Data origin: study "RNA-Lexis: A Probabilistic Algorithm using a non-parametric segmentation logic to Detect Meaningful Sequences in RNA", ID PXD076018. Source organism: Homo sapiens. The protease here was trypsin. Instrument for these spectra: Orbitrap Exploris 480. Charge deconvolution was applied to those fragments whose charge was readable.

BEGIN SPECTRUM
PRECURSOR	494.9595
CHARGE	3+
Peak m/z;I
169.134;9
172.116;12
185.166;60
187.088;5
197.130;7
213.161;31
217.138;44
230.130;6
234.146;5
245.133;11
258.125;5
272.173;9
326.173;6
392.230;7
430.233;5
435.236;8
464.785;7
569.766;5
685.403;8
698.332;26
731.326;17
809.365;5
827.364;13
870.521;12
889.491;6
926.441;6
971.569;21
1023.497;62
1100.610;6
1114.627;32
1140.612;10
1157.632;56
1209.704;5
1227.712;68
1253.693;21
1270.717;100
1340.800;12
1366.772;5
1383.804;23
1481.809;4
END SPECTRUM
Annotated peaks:
272.173 y2+
685.403 y5+
870.521 y7+
971.569 y8+
1100.610 y9+
1157.632 y10+
1270.717 y11+
1383.804 y12+
213.161 b2+
1140.612 y10-NH3+
1253.693 y11-NH3+
1366.772 y12-NH3+
185.166 a2+
Proposed peptide: VLLGETGKEK[Carbamyl]LPR
Chance of being right: 0.85
Alternatives: VLLGETGK[Carbamyl]EKLPR 0.05
These differ only in where the modification sits.
Modifications: carbamylation on K10
Elemental formula: C65H115N19O20
Calculated mass: 1481.8566 Da
Precursor error: +0.1 ppm
Bond coverage: 8 of 12
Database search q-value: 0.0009
Protein: Small ribosomal subunit protein uS17 (RPS11, P62280)
Order taken from the database: G7-K8, E9-L11, P12-R13